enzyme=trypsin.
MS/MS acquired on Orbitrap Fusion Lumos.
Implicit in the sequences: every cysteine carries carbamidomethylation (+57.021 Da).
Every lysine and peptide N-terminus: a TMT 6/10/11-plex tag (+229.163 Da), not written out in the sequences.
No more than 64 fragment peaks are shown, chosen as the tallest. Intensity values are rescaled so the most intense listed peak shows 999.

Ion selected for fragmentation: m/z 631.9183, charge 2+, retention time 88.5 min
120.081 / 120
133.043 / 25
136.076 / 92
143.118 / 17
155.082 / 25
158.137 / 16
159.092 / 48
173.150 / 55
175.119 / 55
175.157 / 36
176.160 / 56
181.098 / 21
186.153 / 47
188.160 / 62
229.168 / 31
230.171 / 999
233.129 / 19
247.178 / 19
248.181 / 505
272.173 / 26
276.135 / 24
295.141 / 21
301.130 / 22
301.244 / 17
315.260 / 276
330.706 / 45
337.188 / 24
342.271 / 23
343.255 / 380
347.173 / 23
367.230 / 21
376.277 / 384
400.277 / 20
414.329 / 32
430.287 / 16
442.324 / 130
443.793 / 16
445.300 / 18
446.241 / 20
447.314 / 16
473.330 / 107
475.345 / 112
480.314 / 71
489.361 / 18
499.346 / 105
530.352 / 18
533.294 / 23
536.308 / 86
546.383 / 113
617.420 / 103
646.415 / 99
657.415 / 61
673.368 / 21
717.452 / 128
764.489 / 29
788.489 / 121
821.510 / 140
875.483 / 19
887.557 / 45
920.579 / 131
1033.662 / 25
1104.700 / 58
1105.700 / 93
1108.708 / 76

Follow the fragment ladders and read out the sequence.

The precursor appears at m/z 631.9183 with charge 2+; its neutral mass is 1261.822 Da.

From the C-terminus, the y series, with water plus one proton (19.018) as its origin:
y1 376.277: +357.259 = K(+229.16)
y2 475.345: +99.068 = V
y3 546.383: +71.038 = A
y4 617.420: +71.037 = A
y5 764.489: +147.069 = F
y6 821.510: +57.021 = G
y7 920.579: +99.069 = V
Intact peptide (MH+) less the final y ion: 342.25 = L/I with the terminal +229.16

The b-ion series, read from the N-terminus, with a start of 1.007 (one proton):
b1 343.255: +342.248 = L/I with the terminal +229.16
b2 442.324: +99.069 = V
b3 499.346: +57.022 = G
b4 646.415: +147.069 = F
b5 717.452: +71.037 = A
b6 788.489: +71.037 = A
b7 887.557: +99.068 = V
From the last b ion to the whole peptide (MH+ - H2O): 357.26 = K(+229.16)

IVGFAAVK matches; calculated mass 1261.816 Da. The ladders do not distinguish L from I.

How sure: 99%
Ions assigned:
120.081: immonium F
230.171: tag ion
276.135: internal GFA
315.260: a1
343.255: b1
347.173: internal GFAA
376.277: y1
414.329: a2
442.324: b2
475.345: y2
499.346: b3
546.383: y3
617.420: y4
646.415: b4
717.452: b5
764.489: y5
788.489: b6
821.510: y6
887.557: b7
920.579: y7